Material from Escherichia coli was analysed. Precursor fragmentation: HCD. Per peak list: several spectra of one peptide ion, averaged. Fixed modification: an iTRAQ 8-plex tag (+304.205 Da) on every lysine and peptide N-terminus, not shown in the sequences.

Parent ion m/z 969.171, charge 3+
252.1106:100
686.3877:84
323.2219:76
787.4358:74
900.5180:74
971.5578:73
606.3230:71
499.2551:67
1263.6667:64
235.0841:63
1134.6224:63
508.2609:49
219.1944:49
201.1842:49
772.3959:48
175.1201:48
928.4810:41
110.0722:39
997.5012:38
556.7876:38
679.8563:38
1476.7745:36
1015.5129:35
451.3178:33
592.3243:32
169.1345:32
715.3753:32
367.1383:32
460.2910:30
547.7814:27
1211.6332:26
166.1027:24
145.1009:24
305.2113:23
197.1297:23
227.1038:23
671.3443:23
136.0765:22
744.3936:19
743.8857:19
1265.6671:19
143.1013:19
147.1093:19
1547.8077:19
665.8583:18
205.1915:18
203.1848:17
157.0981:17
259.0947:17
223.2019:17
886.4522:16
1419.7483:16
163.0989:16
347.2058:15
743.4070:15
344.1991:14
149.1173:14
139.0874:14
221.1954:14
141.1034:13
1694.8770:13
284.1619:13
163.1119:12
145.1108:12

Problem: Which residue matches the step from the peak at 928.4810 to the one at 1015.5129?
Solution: Between the peaks lies a gap of 87.0319, matching serine (S), for which the residue mass is 87.0320.

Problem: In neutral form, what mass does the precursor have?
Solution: The value is 2904.491 Da, the product of (m/z − 1.00728) and 3.

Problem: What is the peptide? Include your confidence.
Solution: NHDTGVSPVFAGGVEYAITPEIATR
Confidence: 99%
Also possible: none

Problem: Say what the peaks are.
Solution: immonium H (110.0722); immonium Y (136.0765); int. GV (157.0981); int. PV-CO (169.1345); y1 (175.1201); int. PV (197.1297); int. PE (227.1038); int. VSP (284.1619); tag ion (305.2113); int. PVF (344.1991); y3 (347.2058); y4 (460.2910); b7-H2O^2 (499.2551); b7^2 (508.2609); b8-H2O^2 (547.7814); b8^2 (556.7876); b9^2 (606.3230); b3 (671.3443); b10^2 (679.8563); y6 (686.3877); b11^2 (715.3753); b12^2 (743.8857); a4 (744.3936); b4 (772.3959); y7 (787.4358); b15^2 (886.4522); y8 (900.5180); b6 (928.4810); y9 (971.5578); b7-H2O (997.5012); b7 (1015.5129); y10 (1134.6224); b9 (1211.6332); y11 (1263.6667); y13 (1419.7483); y14 (1476.7745); y15 (1547.8077); y16 (1694.8770)

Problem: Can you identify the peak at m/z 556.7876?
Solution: m/z 556.7876, ion b8^2, the first 8 residues (NHDTGVSP), charge 2+.